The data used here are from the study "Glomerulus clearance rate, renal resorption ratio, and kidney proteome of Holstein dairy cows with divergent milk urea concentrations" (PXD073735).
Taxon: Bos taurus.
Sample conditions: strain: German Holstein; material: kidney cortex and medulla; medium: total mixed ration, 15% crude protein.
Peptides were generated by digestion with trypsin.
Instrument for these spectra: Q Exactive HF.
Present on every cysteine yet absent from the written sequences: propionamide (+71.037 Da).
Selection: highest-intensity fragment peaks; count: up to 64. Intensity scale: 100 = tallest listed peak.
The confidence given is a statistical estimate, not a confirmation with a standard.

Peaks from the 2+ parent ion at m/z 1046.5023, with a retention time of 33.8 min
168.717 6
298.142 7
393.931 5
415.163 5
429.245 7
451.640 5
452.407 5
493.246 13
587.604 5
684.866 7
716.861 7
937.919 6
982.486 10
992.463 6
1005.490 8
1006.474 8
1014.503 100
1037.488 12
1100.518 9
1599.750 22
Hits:
1. DTVTQDNGIRPSSLDQM[Oxidation]AK | uncertain, 60%
Peaks accounted for:
168.717 6 unknown
298.142 7 b3-H2O
393.931 5 unknown
415.163 5 unknown
429.245 7 y4-CH4SO
451.640 5 unknown
452.407 5 unknown
493.246 13 y4
587.604 5 unknown
684.866 7 unknown
716.861 7 y13^2+
937.919 6 b17^2+
982.486 10 unknown
992.463 6 y9
1005.490 8 unknown
1006.474 8 unknown
1014.503 100 unknown
1037.488 12 p-H2O^2+
1100.518 9 b10
1599.750 22 b15